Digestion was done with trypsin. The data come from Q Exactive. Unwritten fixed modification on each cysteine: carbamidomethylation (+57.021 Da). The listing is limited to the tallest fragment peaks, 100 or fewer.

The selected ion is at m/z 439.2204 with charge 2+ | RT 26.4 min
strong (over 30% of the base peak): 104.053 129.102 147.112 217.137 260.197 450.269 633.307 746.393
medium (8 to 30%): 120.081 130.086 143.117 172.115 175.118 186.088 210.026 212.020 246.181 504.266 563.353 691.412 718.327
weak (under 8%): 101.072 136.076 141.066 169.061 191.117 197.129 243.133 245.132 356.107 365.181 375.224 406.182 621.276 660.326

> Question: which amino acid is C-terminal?
That is lysine (K).

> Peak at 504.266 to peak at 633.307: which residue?
That is a gap of 129.041, so it matches glutamate (E) (residue mass 129.043).

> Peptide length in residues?
7 residues.

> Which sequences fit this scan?
MLEEDLK
Confidence: 0.99

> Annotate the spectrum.
104.05 (Imm-M), 129.10 (y1-H2O), 130.09 (y1-NH3), 147.11 (y1), 217.14 (a2), 243.13 (internal LE), 245.13 (b2), 260.20 (y2), 375.22 (y3), 504.27 (y4), 633.31 (y5), 746.39 (y6)

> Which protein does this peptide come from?
ABC transporter, putative (BN1205_037500, B9Q0D3), residues 170 to 176.

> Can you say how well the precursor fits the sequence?
Error in ppm: 0.0 (calculated m/z 439.2204).

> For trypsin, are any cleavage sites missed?
It has none.